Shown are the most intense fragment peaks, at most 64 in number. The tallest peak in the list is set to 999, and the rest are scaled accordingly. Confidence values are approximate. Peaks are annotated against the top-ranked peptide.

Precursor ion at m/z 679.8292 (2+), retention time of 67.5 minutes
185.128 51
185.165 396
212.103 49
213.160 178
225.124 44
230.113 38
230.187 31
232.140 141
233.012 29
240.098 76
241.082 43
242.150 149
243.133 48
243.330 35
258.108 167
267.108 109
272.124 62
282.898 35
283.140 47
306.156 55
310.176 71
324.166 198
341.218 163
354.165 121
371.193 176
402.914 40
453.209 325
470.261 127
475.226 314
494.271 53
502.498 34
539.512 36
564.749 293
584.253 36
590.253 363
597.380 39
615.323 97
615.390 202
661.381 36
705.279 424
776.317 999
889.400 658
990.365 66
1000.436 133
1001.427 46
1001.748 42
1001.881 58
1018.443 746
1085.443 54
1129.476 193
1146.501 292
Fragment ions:
- LA internal, 185.128
- a2, 185.165
- b2, 213.160
- EL-H2O internal, 225.124
- QE-CO internal, 230.113
- y2, 232.140
- QE-H2O internal, 240.098
- LQ internal, 242.150
- EL internal, 243.133
- QE internal, 258.108
- b3, 341.218
- LQE internal, 371.193
- b4, 470.261
- y4, 475.226
- y10-H2O^2, 564.749
- y5, 590.253
- y6, 705.279
- y7, 776.317
- y8, 889.400
- y9-H2O, 1000.436
- y9, 1018.443
- y10-NH3, 1129.476
- y10, 1146.501
Candidate: VLQELADDNEGR
Assignment confidence: 99%
Elemental formula: C55H91N17O23
Precursor error: -2.6 ppm
Cleavages seen: 8 of 11
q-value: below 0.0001
From protein: START domain-containing protein (CT1170, Q8KD84)
Position in protein: 71-82
Neutral mass: 1357.644 Da
Residues whose order the peaks leave open: V1-L2, N9-E10, G11-R12

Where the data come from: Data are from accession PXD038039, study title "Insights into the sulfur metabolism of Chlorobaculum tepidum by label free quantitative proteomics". Organism: Chlorobaculum tepidum TLS. Conditions of this sample: material: whole cell lysate; time: 40 hours post incubation. The enzyme used for digestion was trypsin. The data were collected using HCD fragmentation.